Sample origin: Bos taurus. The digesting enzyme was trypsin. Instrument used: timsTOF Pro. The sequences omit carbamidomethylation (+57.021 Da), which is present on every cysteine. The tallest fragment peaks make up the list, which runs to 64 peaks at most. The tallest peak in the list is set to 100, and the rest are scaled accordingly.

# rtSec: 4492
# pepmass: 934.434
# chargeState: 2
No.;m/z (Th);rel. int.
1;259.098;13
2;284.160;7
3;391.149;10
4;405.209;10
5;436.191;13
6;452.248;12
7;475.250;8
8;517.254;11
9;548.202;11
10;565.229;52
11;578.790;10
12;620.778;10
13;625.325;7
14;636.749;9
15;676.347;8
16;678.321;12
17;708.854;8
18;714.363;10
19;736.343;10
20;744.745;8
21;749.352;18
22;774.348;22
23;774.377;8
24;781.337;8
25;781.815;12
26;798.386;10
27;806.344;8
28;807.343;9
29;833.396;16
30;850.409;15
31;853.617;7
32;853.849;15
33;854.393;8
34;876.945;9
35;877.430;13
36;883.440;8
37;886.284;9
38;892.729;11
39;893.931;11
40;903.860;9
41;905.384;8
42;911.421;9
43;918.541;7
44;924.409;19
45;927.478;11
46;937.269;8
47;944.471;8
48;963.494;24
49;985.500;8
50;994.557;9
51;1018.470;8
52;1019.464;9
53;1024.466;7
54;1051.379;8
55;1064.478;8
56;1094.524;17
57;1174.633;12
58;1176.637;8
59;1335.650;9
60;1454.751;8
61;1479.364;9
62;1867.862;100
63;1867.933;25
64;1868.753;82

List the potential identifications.
- M(+15.99)QQLEQMLTALDQM(+15.99)R [firm, 98%]

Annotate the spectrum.
565.229: y4; 678.321: y5; 749.352: y6; 850.409: y7; 963.494: y8; 1094.524: y9; 517.254: b4; 774.348: b6; 905.384: b7; 1018.470: b8; 833.396: y7-NH3; 1867.862: precursor

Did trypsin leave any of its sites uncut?
Zero.

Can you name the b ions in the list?
b4, b6, b7 and b8.

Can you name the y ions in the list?
y4, y5, y6, y7, y8 and y9.